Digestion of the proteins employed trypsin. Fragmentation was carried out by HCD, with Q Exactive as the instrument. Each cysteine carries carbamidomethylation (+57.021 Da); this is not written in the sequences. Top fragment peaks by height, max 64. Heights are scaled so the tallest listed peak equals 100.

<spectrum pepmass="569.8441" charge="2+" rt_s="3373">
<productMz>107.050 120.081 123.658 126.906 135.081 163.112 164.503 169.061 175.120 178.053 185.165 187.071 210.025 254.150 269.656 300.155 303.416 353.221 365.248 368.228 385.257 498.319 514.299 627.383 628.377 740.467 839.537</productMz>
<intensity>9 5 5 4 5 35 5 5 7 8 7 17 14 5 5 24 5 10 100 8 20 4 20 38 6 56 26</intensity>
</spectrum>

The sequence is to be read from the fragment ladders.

The precursor sits at m/z 569.8441 with charge 2+, so the neutral mass is 1137.674 Da.

y series read C-terminus first; origin at water plus a proton (19.018):
y1 175.120: +156.102 = R
y3 385.257: +210.137 = possibly L/I + P (order not shown)
y4 514.299: +129.042 = E
y5 627.383: +113.084 = L/I
y6 740.467: +113.084 = L/I
y7 839.537: +99.070 = V
What remains between the final y ion and the whole peptide (MH+)? 299.14 = possibly L/I + W (order not shown)

b-ion ladder, read starting at the N-terminus, from a single proton (1.007):
b ion 187.071: +186.064 = possibly W, or A + D, or E + G (order not shown)
b ion 300.155: +113.084 = L/I

What the steps support is <gap 186.064>LVLLE<gap 210.137>R; they leave the rest open. Read L as L or I.

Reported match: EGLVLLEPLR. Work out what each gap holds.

186.064 = EG (calculated 186.064)
210.137 = PL (calculated 210.137)
The peptide's calculated mass is 1137.676 Da.

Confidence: almost certain, 99%
Fragment matches:
175.120 y1
385.257 y3
514.299 y4
627.383 y5
740.467 y6
839.537 y7
187.071 b2
300.155 b3
368.228 y3-NH3
169.061 b2-H2O